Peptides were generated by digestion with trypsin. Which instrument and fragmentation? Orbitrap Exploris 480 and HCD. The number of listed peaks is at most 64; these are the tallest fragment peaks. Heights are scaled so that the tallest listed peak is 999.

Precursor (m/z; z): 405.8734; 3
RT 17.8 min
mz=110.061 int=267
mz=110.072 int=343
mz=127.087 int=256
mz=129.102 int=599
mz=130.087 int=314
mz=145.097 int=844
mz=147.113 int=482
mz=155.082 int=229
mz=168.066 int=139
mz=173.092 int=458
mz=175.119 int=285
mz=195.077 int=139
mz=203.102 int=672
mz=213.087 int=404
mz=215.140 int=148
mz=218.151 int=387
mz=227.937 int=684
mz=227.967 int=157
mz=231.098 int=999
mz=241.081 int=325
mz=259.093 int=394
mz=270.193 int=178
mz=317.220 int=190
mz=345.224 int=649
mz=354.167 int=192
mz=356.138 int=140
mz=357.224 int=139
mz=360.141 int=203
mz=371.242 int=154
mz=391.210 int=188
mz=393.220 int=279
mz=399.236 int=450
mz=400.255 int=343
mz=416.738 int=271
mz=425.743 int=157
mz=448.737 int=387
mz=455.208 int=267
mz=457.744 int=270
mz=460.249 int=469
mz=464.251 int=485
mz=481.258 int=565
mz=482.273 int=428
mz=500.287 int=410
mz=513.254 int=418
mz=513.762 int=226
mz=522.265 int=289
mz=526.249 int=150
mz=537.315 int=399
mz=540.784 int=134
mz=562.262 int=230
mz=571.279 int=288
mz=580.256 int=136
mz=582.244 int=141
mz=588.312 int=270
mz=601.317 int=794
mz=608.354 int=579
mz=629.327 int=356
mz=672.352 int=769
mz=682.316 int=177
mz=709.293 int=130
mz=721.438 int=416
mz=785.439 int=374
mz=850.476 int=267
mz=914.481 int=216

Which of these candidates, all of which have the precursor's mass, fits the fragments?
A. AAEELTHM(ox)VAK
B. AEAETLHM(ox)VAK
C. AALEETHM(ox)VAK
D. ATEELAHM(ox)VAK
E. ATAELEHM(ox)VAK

Answer: D
Ion types: b and y; matched: 5 for A, 5 for B, 5 for C, 12 for D and 7 for E.

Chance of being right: 99%
Peak annotations: 147.11: y1, 218.15: y2, 317.22: y3, 464.25: y4, 601.32: y5, 672.35: y6, 785.44: y7, 393.22: y7++, 914.48: y8, 457.74: y8++, 522.27: y9++, 173.09: b2, 129.10: y1-H2O, 130.09: y1-NH3, 400.26: y4-CH4SO, 537.32: y5-CH4SO, 608.35: y6-CH4SO, 721.44: y7-CH4SO, 850.48: y8-CH4SO, 425.74: y8-CH4SO++, 448.74: y8-H2O++, 155.08: b2-H2O, 526.25: b5-H2O, 145.10: a2, 356.14: int(AHM(ox)), 360.14: int(TEE), 455.21: int(AHM(ox)V), 110.07: imm H